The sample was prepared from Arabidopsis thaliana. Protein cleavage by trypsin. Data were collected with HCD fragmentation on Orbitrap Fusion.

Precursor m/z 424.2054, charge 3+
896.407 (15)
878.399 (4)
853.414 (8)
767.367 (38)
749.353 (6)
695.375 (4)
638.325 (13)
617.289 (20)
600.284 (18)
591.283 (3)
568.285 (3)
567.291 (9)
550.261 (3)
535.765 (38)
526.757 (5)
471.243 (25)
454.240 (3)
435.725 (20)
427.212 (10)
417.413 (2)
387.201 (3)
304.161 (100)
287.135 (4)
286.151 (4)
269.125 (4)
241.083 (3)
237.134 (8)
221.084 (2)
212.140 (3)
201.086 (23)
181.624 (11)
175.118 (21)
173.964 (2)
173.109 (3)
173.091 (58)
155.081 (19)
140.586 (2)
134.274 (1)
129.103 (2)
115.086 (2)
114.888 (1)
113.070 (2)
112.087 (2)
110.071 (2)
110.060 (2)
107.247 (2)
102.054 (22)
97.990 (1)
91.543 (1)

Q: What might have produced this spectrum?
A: AEEAPRPTDER
Conf.: 0.99

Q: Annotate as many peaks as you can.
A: y1 = 175.12, y2 = 304.16, y5 = 617.29, y6++ = 387.20, y7++ = 435.73, y8++ = 471.24, y9++ = 535.77, y10++ = 600.28, b2 = 201.09, y2-H2O = 286.15, y2-NH3 = 287.14, y7-NH3 = 853.41, y7-NH3++ = 427.21, y9-H2O++ = 526.76, y10-H2O++ = 591.28, a2 = 173.09, internal-EAPR = 454.24, internal-PRPTD = 567.29, E immonium = 102.05, R-NH3 immonium = 112.09

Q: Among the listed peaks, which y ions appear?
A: y1, y2, y5, y6, y7, y8, y9 and y10.

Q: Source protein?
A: SOUL heme-binding family protein (SOUL-1, F4IRX7), residues 165 to 175 (shared; other genes: 4).

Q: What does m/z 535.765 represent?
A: The signal at m/z 535.765 is annotated y9++: the last 9 residues (EAPRPTDER), charge 2+.